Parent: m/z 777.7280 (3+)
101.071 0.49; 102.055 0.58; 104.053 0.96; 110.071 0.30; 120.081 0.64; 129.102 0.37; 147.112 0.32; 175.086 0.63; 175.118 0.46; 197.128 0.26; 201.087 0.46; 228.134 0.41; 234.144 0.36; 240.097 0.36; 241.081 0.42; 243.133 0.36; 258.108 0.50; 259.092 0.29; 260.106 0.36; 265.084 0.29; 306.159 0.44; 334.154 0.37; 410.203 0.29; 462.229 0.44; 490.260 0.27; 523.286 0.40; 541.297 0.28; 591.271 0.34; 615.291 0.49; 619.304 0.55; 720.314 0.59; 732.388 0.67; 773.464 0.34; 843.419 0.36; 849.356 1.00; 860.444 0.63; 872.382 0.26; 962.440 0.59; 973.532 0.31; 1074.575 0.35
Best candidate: EALNLAQMQEQTLQLEQQSK as its M+1 isotope
ID confidence: 0.90
Calculated monoisotopic mass: 2329.1584 Da; Explained intensity: 43%; Bonds covered: 10 of 19; From protein: ATPase family AAA domain-containing protein 3B (ATAD3B, Q5T9A4); Protein's organism: Homo sapiens; Order not shown by the fragments: E1-A2, L3-L5, A6-Q11
Peaks accounted for:
m/z 101.071: Imm-Q
m/z 102.055: a1
m/z 104.053: Imm-M
m/z 129.102: y1-H2O
m/z 147.112: y1
m/z 201.087: b2
m/z 234.144: y2
m/z 410.203: b4-H2O
m/z 490.260: y4
m/z 523.286: b5-H2O
m/z 541.297: b5
m/z 619.304: y5
m/z 732.388: y6
m/z 843.419: y7-NH3
m/z 860.444: y7
m/z 973.532: y8
m/z 1074.575: y9

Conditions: This sample is of Homo sapiens origin. Experimental condition: method: strong cation exchange fractionation; extract: strong cation exchange peptide fraction; fraction: SCX fraction 3. Digestion of the proteins employed trypsin. These are HCD spectra.